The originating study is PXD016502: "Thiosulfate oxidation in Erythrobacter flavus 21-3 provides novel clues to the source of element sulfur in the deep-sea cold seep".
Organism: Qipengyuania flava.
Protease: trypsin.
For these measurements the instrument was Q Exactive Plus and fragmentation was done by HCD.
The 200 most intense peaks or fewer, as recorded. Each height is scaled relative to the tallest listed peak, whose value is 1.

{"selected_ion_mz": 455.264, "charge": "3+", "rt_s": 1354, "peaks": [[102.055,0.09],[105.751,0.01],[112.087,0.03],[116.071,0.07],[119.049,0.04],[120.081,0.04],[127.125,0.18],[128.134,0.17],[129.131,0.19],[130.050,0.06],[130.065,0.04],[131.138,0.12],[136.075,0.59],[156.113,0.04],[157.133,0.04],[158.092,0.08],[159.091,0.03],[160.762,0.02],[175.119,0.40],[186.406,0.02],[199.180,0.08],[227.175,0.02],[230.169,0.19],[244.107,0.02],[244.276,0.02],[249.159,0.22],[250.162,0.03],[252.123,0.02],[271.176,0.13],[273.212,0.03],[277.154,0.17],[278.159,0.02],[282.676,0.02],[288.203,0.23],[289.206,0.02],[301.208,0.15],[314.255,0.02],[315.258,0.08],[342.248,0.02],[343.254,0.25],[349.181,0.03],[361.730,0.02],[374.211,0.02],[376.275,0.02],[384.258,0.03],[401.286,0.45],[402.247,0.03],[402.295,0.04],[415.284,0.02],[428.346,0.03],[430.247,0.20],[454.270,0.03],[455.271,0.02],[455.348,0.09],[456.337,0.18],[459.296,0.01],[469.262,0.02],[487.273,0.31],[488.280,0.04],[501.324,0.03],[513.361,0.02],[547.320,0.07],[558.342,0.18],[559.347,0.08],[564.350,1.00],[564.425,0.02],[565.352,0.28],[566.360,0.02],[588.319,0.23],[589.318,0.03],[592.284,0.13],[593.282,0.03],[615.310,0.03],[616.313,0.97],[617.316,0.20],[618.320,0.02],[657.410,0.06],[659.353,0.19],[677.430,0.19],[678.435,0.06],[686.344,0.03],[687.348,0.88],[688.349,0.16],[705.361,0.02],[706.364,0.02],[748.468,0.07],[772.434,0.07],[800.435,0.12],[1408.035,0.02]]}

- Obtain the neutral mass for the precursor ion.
  (m/z − 1.00728) × 3 = 1362.770 Da.

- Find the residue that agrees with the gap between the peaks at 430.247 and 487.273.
  The peaks are 57.026 apart, matching glycine (G) with residue mass 57.021.

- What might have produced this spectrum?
  [TMT6plex]-AEGEAIYLIR
Match probability: 0.99

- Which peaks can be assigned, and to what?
  175.119 -> y1, 288.203 -> y2, 401.286 -> y3, 564.350 -> y4, 282.676 -> y4++, 677.430 -> y5, 748.468 -> y6, 301.208 -> b1, 430.247 -> b2, 487.273 -> b3, 616.313 -> b4, 687.348 -> b5, 800.435 -> b6, 158.092 -> y1-NH3, 271.176 -> y2-NH3, 384.258 -> y3-NH3, 547.320 -> y4-NH3, 469.262 -> b3-H2O, 273.212 -> a1, 402.247 -> a2, 588.319 -> a4, 659.353 -> a5, 772.434 -> a6, 199.180 -> internal LI-CO, 227.175 -> internal LI, 249.159 -> internal IY-CO, 277.154 -> internal IY, 102.055 -> imm. E, 112.087 -> imm. R-NH3, 136.075 -> imm. Y, 230.169 -> tag ion, 127.125 -> tag reporter, 128.134 -> tag reporter, 129.131 -> tag reporter, 131.138 -> tag reporter, 250.162 -> internal IY-CO 13C, 278.159 -> internal IY 13C, 289.206 -> y2 13C, 488.280 -> b3 13C, 565.352 -> y4 13C, 566.360 -> y4 13C2, 589.318 -> a4 13C, 617.316 -> b4 13C, 618.320 -> b4 13C2, 678.435 -> y5 13C, 688.349 -> b5 13C

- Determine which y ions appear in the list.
  y1, y2, y3, y4, y5 and y6.